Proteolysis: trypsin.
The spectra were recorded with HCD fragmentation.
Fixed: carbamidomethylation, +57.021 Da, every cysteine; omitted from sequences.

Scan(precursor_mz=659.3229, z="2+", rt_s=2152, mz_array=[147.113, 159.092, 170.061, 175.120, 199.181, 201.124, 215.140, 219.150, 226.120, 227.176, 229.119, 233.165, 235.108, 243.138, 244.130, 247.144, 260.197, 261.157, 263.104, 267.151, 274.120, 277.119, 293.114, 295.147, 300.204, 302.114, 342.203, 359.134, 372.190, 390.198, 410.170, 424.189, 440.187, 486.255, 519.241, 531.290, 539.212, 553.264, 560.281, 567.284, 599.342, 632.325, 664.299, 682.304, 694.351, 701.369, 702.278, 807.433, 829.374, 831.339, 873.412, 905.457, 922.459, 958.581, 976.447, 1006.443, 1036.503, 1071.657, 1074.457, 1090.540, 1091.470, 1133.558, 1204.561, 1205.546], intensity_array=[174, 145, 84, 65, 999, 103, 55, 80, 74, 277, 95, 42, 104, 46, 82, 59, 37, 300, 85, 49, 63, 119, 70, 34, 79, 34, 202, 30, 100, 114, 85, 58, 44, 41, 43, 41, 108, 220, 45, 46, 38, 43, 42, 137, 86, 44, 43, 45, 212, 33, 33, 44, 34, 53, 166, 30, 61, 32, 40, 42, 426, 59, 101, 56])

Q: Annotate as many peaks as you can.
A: 147.113: y1 +K; 261.157: y2 +N; 390.198: y3 +E; 553.264: y4 +Y; 682.304: y5 +E; 829.374: y6 +F; 976.447: y7 +F; 1091.470: y8 +D; 1204.561: y9 +L; 227.176: b2 +LL; 342.203: b3 +D; 244.130: y2-17; 372.190: y3-18; 664.299: y5-18; 199.181: a2; 201.124: int LD-28; 229.119: int LD; 235.108: int DF-28; 263.104: int DF; 267.151: int FF-28; 277.119: int FE; 293.114: int EY; 295.147: int FF; 410.170: int DFF; 424.189: int FFE; 440.187: int FEY; 539.212: int DFFE

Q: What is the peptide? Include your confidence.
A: {"LLDFFEYENK": "99%"}

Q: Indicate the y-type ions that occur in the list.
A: y1, y2, y3, y4, y5, y6, y7, y8 and y9.